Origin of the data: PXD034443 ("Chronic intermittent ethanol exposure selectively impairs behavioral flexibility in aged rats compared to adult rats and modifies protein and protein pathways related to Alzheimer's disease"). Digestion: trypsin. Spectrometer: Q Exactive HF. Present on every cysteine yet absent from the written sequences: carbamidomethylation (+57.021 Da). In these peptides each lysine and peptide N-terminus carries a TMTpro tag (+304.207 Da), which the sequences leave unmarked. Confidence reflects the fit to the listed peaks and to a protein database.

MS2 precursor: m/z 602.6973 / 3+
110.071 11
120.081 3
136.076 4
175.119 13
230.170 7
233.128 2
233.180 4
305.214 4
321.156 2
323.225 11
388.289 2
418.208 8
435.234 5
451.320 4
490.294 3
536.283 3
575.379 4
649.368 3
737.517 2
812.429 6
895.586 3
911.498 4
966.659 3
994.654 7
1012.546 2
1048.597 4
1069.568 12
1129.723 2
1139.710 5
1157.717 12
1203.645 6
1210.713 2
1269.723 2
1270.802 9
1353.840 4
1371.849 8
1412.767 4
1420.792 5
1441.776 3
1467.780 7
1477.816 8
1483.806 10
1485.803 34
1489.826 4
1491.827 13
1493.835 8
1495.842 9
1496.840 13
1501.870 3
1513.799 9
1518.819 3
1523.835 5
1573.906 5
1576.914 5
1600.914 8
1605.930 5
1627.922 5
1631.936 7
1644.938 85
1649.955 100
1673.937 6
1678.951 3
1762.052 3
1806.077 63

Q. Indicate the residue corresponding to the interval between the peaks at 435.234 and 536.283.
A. Gap: 101.049 | Match: threonine (T) | Residue mass: 101.048

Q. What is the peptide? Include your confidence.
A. KGTVYLTPYR
Probability: 99%

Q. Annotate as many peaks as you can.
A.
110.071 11 none
120.081 3 none
136.076 4 immonium Y
175.119 13 y1
230.170 7 none
233.128 2 none
233.180 4 none
305.214 4 tag ion
321.156 2 y2-NH3
323.225 11 none
388.289 2 none
418.208 8 y3-NH3
435.234 5 y3
451.320 4 none
490.294 3 none
536.283 3 y4
575.379 4 none
649.368 3 y5
737.517 2 b1
812.429 6 y6
895.586 3 b3
911.498 4 y7
966.659 3 a4
994.654 7 b4
1012.546 2 y8
1048.597 4 none
1069.568 12 y9
1129.723 2 a5
1139.710 5 b5-H2O
1157.717 12 b5
1203.645 6 none
1210.713 2 none
1269.723 2 none
1270.802 9 b6
1353.840 4 b7-H2O
1371.849 8 b7
1412.767 4 none
1420.792 5 none
1441.776 3 none
1467.780 7 none
1477.816 8 none
1483.806 10 none
1485.803 34 none
1489.826 4 none
1491.827 13 none
1493.835 8 none
1495.842 9 none
1496.840 13 none
1501.870 3 none
1513.799 9 none
1518.819 3 none
1523.835 5 none
1573.906 5 none
1576.914 5 none
1600.914 8 none
1605.930 5 none
1627.922 5 none
1631.936 7 none
1644.938 85 none
1649.955 100 none
1673.937 6 none
1678.951 3 none
1762.052 3 none
1806.077 63 prec